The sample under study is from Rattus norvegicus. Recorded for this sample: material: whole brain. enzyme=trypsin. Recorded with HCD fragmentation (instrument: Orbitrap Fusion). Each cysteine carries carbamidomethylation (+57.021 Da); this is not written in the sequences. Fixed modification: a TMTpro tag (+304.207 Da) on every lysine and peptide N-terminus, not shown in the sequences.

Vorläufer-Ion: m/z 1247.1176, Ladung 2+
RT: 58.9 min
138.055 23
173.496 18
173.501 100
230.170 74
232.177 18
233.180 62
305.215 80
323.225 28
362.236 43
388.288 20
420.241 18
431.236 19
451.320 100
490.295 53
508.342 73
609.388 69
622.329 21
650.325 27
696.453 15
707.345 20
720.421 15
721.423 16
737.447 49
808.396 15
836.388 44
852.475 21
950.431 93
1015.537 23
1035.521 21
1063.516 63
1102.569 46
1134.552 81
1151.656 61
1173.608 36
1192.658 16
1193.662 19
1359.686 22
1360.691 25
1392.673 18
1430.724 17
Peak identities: y1 +K 451.32, y2 +G 508.34, y3 +T 609.39, y4 +Q 737.45, y5 +D 852.48, y6 +Y 1015.54, y7 +S 1102.57, y8 +A 1173.61, y9 +W 1359.69, y10 +A 1430.72, b1 +G 362.24, b2 +Q 490.30, b3 +C 650.33, b4 +G 707.35, b5 +E 836.39, b6 +N 950.43, b7 +L 1063.52, b8 +A 1134.55, y4-17 720.42, a3 622.33, a5 808.40, a7 1035.52, cleaved tag 305.22, y9+i 1360.69
Rank 1: GQCGENLAWASYDQTGK [firm, 99%]
PTMs: only the fixed ones
Elemental formula: C95[13C]14H167N25[15N]4O35S
Mass error: -1.8 ppm
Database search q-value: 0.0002
Protein's organism: Rattus norvegicus
Measured neutral mass: 2492.221 Da